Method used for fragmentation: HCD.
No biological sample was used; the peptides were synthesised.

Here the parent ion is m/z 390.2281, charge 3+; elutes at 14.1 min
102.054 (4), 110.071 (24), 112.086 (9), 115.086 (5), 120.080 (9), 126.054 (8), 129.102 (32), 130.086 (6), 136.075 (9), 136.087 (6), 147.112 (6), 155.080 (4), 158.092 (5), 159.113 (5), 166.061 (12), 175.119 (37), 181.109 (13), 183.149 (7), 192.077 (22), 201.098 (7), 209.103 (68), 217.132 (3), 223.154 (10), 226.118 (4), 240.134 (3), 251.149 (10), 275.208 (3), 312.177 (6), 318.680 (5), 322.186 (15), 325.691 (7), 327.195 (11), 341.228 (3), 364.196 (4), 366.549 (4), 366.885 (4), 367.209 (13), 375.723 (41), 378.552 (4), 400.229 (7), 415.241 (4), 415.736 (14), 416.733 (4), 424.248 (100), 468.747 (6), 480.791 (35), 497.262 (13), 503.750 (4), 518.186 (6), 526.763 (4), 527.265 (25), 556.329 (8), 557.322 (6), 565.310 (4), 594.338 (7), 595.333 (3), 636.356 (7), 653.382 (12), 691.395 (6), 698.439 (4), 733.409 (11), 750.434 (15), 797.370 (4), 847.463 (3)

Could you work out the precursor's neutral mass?
Mass (neutral) 1167.662 Da, computed as (m/z − 1.00728) × 3.

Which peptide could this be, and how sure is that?
AHLPPPRPQR (0.99)

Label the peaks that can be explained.
110.071  immonium H
112.086  immonium R-NH3
158.092  y1-NH3
175.119  y1
181.109  a2
209.103  b2
223.154  int. HL-CO
226.118  int. PQ
251.149  int. HL
318.680  y5-NH3++
322.186  b3
327.195  y5++
366.549  y9+++
366.885  y9+++ isotope
367.209  y6-NH3++
375.723  y6++
400.229  y3
415.736  y7-NH3++
424.248  y7++
480.791  y8++
556.329  y4
595.333  b6-H2O
636.356  y5-NH3
653.382  y5
733.409  y6-NH3
750.434  y6